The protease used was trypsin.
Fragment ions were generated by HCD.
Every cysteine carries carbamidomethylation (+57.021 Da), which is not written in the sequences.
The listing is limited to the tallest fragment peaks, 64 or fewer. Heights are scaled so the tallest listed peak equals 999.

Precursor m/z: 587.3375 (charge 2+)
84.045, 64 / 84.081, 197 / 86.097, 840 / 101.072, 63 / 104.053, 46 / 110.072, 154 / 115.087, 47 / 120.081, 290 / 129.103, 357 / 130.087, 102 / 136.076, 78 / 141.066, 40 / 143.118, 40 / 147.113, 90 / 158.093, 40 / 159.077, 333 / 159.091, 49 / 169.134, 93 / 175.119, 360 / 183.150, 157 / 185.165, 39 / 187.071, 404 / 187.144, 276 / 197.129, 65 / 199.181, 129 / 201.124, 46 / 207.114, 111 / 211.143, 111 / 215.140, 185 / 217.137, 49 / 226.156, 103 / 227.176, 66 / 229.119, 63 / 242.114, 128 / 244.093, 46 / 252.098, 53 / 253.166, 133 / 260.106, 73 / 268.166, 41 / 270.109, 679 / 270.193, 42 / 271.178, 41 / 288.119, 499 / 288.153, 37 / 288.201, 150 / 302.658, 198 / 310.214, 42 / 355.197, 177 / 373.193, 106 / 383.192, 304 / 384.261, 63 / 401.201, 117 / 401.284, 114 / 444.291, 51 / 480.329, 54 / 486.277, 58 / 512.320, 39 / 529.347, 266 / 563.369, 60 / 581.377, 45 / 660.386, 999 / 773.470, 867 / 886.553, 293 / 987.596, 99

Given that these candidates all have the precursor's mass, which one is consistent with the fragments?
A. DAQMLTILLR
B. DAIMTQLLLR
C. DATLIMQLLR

Which one? C, DATLIMQLLR.

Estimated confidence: confident, 99%
Assigned peaks: immonium Q-NH3 at 84.045, immonium L/I at 86.097, immonium Q at 101.072, immonium M at 104.053, y1-NH3 at 158.093, a2 at 159.077, y1 at 175.119, b2 at 187.071, internal-TL-CO at 187.144, internal-TL-H2O at 197.129, internal-LI-CO at 199.181, internal-TL at 215.140, internal-LI at 227.176, internal-MQ at 260.106, b3-H2O at 270.109, y2-H2O at 270.193, y2-NH3 at 271.178, b3 at 288.119, y2 at 288.201, b4-H2O at 383.192, y3-NH3 at 384.261, b4 at 401.201, y3 at 401.284, internal-LIMQ at 486.277, y4-NH3 at 512.320, y4 at 529.347, y5 at 660.386, y6 at 773.470, y7 at 886.553, y8 at 987.596